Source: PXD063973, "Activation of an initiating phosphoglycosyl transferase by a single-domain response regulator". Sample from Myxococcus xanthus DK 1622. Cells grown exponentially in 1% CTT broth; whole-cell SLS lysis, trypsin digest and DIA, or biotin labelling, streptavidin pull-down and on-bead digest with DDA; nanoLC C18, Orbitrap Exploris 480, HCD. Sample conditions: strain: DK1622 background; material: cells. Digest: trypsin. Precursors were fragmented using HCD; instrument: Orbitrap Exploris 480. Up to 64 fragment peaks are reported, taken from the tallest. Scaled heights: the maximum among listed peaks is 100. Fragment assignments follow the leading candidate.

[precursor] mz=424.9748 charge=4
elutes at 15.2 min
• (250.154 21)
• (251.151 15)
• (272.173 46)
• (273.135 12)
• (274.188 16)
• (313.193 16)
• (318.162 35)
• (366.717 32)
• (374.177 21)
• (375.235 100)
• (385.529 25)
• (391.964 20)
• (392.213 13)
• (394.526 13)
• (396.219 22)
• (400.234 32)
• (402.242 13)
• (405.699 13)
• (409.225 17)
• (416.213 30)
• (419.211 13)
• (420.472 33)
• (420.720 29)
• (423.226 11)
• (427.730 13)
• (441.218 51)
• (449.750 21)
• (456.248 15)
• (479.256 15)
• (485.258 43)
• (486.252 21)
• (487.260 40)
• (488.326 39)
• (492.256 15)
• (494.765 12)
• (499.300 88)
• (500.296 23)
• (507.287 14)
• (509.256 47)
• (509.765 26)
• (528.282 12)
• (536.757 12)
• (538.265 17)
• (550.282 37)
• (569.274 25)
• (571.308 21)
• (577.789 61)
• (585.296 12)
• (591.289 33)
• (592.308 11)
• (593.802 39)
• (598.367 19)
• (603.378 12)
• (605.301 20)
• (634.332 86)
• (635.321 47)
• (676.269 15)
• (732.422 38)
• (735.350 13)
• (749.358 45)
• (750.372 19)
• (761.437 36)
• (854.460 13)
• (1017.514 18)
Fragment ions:
ion	m/z
y2	274.188
y3	375.235
y4	488.326
y5++	313.193
y7	854.460
y7++	427.730
y8	1017.514
y8++	509.256
y9++	577.789
y9+++	385.529
y10++	634.332
y10+++	423.226
y11+++	456.248
y12+++	485.258
y13++++	396.219
b9++	536.757
y7-NH3++	419.211
y9-NH3++	569.274
precursor-H2O++++	420.472
precursor-NH3++++	420.720
Hits: {"DKSVIHYNDHITVR": "99%"}
Explained intensity: 37%
Backbone bonds with an ion: 11 of 13
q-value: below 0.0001
Source protein: Restriction/modification enzyme (MXAN_1808, Q1DBB9)
Measured neutral mass: 1695.870 Da
Order not fixed by the main ion series: N8-D9, V13-R14
Likely co-fragmented peptide: SSSNHYVPNLR (3+, m/z 425.21): y4 499.300, y5 598.367, b6 676.269, y6 761.437